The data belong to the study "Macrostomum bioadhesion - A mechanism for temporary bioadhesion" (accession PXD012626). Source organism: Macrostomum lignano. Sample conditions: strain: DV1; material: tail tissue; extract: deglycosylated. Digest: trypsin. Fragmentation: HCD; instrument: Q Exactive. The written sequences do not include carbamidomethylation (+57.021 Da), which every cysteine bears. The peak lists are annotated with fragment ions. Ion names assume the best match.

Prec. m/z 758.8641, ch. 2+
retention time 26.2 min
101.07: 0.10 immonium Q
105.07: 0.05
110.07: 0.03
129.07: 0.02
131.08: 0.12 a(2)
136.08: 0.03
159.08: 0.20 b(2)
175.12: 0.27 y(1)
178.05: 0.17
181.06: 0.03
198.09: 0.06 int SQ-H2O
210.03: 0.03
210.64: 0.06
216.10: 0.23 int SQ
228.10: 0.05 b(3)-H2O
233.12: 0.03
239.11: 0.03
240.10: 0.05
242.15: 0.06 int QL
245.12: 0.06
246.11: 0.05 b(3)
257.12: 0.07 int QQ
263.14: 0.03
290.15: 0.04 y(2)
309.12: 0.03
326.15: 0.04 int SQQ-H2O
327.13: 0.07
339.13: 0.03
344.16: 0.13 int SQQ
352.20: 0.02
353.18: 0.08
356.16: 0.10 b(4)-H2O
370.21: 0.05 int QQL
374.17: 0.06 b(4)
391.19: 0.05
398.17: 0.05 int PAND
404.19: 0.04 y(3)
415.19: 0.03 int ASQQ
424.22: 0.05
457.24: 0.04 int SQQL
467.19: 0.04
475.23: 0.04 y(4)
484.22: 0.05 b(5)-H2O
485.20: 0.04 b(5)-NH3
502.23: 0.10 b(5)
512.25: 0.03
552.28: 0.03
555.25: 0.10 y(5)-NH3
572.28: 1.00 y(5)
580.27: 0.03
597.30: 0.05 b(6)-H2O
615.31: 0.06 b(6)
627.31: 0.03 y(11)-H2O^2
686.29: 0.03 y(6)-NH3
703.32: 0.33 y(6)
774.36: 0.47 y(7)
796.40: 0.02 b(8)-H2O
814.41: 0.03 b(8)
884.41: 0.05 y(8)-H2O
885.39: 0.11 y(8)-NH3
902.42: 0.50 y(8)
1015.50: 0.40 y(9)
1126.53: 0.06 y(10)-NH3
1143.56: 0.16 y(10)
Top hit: SASQQLQAMPANDR 99%
Monoisotopic mass: 1515.7100 Da; Bond coverage: 12 of 13; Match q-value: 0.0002; Order not shown by the fragments: S1-A2